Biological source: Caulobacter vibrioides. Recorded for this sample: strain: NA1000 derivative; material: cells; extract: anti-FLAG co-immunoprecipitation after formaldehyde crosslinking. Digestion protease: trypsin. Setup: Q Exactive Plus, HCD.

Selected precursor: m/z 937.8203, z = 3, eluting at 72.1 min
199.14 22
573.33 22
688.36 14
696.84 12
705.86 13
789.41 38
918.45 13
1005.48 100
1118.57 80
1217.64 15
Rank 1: VVLPLDHGFETDSLAVISETDILGDR
P(correct): 90%
Modifications: none | Calculated mass: 2810.4338 Da | Precursor error: +1.9 ppm | Cleavages seen: 9 of 25 | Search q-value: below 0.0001 | From protein: Transcription-repair-coupling factor (mfd, A0A0H3C9F5) | Location: 438-463 | Organism: Caulobacter vibrioides | Order taken from the database: L3-S13, L14-A15, I22-R26
What each peak is: y5 at 573.33 | y6 at 688.36 | y7 at 789.41 | y8 at 918.45 | y9 at 1005.48 | y10 at 1118.57 | y11 at 1217.64 | b2 at 199.14 | b13^2 at 705.86 | b13-H2O^2 at 696.84